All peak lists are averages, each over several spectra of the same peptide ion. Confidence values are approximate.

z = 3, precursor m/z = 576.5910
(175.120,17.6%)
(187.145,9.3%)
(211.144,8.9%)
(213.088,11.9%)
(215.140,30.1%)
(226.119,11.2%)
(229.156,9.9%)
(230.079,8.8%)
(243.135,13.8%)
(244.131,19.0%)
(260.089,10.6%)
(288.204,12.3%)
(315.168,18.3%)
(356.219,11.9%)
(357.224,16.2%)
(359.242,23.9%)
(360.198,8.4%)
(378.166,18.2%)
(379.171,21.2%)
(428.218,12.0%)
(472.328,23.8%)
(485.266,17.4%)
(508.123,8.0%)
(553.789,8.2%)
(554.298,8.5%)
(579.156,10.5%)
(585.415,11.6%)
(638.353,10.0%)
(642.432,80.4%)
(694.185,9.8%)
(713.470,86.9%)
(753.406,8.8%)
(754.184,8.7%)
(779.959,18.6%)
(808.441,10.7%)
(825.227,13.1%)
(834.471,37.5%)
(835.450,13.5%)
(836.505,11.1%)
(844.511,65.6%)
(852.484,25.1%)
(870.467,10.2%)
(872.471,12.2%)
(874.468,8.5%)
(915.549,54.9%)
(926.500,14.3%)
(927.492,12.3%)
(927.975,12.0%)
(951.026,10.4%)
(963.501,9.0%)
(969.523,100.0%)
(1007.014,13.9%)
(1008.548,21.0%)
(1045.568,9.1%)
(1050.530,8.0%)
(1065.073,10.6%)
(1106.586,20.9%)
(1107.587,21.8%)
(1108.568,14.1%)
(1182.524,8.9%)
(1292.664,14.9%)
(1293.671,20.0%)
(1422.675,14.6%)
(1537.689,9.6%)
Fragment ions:
- 175.120: y1
- 288.204: y2
- 359.242: y3
- 472.328: y4
- 585.415: y5
- 642.432: y6
- 713.470: y7
- 844.511: y8
- 915.549: y9
Match: MDCSSEC(+57.02)AMAGLLALR
Match probability: 99%
Molecular formula: C68H118N20O24S4 | Bond coverage: 9 of 15 | Protein match: Phosphoglucomutase (pgm, P36938) | Protein's organism: Escherichia coli | Order taken from the database: M1-C7

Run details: The sample under study is from Escherichia coli. Frag. method: HCD.